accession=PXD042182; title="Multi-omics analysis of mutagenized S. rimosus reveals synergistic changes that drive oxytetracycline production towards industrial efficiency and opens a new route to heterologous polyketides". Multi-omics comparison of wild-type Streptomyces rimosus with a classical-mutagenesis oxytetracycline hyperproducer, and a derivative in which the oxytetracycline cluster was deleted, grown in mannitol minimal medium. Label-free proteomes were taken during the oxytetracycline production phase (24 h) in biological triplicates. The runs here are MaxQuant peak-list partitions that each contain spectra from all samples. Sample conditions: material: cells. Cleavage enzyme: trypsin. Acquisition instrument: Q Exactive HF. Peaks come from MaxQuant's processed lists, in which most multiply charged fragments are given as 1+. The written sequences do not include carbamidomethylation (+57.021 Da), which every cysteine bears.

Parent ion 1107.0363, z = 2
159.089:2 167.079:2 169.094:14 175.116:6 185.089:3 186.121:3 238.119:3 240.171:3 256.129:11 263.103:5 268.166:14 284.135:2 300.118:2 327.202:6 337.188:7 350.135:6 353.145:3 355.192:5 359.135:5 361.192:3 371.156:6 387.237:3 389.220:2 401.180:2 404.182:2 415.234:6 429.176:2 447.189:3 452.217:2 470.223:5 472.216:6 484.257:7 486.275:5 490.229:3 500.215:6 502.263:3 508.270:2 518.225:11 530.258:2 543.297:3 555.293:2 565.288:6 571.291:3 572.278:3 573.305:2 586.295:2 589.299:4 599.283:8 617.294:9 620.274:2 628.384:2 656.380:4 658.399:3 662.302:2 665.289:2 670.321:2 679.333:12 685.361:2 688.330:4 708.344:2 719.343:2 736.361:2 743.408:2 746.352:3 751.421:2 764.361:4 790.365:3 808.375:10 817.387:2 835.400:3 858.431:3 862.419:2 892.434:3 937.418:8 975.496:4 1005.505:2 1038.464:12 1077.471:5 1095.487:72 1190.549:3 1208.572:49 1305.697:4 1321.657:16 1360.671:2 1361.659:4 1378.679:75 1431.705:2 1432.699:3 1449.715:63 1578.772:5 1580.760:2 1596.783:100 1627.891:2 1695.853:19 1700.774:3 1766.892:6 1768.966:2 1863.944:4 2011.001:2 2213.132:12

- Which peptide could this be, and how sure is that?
  - FDSPAVFAGLLGTEENGFWR (near certain, 99%)

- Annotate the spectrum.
  SPA-H2O internal 238.119, SPA internal 256.129, b2 263.103, PAV internal 268.166, DSP internal 300.118, b3 350.135, DSPA internal 371.156, AVFA internal 389.220, PAVF internal 415.234, b4-H2O 429.176, b4 447.189, PAVFA internal 486.275, a5 490.229, b5-H2O 500.215, y3 508.270, b5 518.225, PAVFAG internal 543.297, y4 565.288, a6 589.299, b6-H2O 599.283, b6 617.294, y5-NH3 662.302, y5 679.333, b7-H2O 746.352, b7 764.361, y6-H2O 790.365, y6 808.375, b8-H2O 817.387, b8 835.400, y7 937.418, b10 1005.505, y8 1038.464, y9-H2O 1077.471, y9 1095.487, y10 1208.572, y11 1321.657, y12-H2O 1360.671, y12-NH3 1361.659, y12 1378.679, y13-H2O 1431.705, y13-NH3 1432.699, y13 1449.715, y14-H2O 1578.772, y14 1596.783, y15 1695.853, y16 1766.892, y17 1863.944

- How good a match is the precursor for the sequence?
  The calculated m/z comes out at 1107.0367, for an error of -0.4 ppm.

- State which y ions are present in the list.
  y3, y4, y5, y6, y7, y8, y9, y10, y11, y12, y13, y14, y15, y16 and y17.

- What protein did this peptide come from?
  Trehalase (SRIMR7_32315, A0ABY3Z963), residues 56 to 75.